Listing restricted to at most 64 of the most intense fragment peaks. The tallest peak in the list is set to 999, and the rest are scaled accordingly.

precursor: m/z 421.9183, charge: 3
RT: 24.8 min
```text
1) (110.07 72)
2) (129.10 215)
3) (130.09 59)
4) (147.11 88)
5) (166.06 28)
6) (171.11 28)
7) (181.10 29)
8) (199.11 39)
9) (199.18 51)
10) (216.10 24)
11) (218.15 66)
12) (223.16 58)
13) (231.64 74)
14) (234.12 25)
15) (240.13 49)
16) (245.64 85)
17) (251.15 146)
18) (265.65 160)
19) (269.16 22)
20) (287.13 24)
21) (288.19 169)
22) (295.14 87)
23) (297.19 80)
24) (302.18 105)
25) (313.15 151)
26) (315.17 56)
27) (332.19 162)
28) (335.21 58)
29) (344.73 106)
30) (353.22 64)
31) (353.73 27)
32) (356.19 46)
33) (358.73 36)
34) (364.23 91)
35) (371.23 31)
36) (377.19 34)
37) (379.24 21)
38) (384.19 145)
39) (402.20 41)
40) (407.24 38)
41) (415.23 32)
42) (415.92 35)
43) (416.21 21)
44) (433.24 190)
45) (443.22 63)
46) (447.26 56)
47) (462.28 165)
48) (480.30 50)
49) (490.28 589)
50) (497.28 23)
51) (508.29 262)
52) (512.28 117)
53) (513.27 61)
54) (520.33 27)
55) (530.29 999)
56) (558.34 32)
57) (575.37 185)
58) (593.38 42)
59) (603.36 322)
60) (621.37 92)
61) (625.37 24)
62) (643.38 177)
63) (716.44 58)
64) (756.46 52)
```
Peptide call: EKIHILPTNAK
Assignment confidence: 0.99
Alternatives: none close
Molecular formula: C57H98N16O16
Theoretical neutral mass: 1262.7347 Da
Precursor error: -1.3 ppm
Explained intensity: 80%
Bonds covered: 8 of 10
Neutral mass: 1262.733 Da
Stretches of unproven order: E1-I3
Fragment annotation:
530.29 y5
490.28 b4-H2O
603.36 b5-H2O
508.29 b4
129.10 y1-H2O
433.24 y4
643.38 y6
332.19 y3
265.65 y5++
313.15 PTN internal
251.15 IH internal
384.19 PTNA internal
512.28 y5-H2O
302.18 b5-H2O++
621.37 b5
364.23 IHI internal
147.11 y1
295.14 PTN-H2O internal
245.64 b4-H2O++
110.07 H immonium
218.15 y2
353.22 b3-H2O
513.27 y5-NH3
130.09 y1-NH3
223.16 IH-CO internal
716.44 b6-H2O
447.26 y8++
315.17 y3-NH3
756.46 y7
480.30 a4
240.13 b2-H2O
593.38 a5
199.11 PT internal
358.73 b6-H2O++
415.92 prec-H2O+++
415.23 y4-H2O
371.23 b3
181.10 PT-H2O internal
171.11 PT-CO internal
287.13 TNA internal
216.10 TN internal
625.37 y6-H2O
379.24 KIH internal
416.21 y4-NH3

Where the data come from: Sample conditions: run type: standard. The spectra were recorded with HCD fragmentation. The sample consists of synthetic peptides.